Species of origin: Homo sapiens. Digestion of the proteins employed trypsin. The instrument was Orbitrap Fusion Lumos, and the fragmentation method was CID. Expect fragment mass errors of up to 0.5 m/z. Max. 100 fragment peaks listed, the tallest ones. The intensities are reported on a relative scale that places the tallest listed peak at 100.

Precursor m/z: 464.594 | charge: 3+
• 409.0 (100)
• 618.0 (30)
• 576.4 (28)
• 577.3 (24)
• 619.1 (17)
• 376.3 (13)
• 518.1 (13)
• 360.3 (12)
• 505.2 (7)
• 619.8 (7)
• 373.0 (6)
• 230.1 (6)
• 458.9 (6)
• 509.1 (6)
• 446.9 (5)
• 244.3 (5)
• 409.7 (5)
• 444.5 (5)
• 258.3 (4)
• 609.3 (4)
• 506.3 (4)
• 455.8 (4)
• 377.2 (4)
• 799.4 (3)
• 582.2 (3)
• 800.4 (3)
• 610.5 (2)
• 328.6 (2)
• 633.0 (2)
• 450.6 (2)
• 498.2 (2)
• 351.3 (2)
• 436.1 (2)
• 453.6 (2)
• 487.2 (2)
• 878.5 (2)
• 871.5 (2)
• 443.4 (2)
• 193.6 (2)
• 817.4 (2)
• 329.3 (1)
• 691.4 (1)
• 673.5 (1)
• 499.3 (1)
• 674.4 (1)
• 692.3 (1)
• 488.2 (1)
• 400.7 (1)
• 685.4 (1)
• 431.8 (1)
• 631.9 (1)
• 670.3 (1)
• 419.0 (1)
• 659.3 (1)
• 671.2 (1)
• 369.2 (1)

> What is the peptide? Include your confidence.
(+229.16)-REWDAEK(+229.16), very strong, 99%

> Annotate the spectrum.
m/z 409.0: b_4^2
m/z 576.4: y_3
m/z 376.3: y_1
m/z 505.2: y_2
m/z 444.5: b_5^2
m/z 258.3: b_2^2
m/z 377.2: y_1 13C
m/z 799.4: b_4-NH3
m/z 498.2: b_2-NH3
m/z 351.3: b_3^2